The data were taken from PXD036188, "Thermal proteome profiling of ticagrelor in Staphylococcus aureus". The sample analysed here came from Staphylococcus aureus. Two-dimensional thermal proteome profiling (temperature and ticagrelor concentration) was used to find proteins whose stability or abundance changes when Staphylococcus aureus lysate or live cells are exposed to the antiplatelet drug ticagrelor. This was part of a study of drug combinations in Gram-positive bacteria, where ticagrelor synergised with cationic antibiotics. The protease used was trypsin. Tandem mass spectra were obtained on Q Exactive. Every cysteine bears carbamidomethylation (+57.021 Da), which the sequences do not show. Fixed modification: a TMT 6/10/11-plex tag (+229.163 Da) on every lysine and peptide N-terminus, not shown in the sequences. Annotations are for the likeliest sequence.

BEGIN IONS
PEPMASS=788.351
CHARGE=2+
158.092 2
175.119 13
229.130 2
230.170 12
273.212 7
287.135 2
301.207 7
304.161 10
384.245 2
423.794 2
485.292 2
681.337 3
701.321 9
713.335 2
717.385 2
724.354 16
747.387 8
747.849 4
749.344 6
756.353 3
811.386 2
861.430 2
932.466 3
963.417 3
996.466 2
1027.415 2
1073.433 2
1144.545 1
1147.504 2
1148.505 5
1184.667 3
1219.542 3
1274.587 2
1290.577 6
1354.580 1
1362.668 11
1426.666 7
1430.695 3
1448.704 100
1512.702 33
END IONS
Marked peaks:
- 175.12: y1
- 304.16: y2
- 1027.42: y8
- 301.21: b1
- 811.39: b5
- 996.47: b7
- 158.09: y1-NH3
- 287.14: y2-NH3
- 701.32: y6-CH4SO
- 963.42: y8-CH4SO
- 384.25: b2-CH4SO
- 485.29: b3-CH4SO
- 747.39: b5-CH4SO
- 861.43: b6-CH4SO
- 932.47: b7-CH4SO
- 273.21: a1
- 756.35: prec-CH4SO++
- 230.17: intact tag
Best candidate: AM(ox)TFDNAM(ox)EER, probability 0.99
Mods: oxidation on M2 and oxidation on M8
Chemical formula: C61[13C]4H103N16[15N]O24S2
Theoretical neutral mass: 1574.6908 Da
Matched intensity: 30%
Measured neutral mass: 1574.687 Da
Order not fixed by the main ion series: M2-T3, F4-D5, N6-A7, M8-E9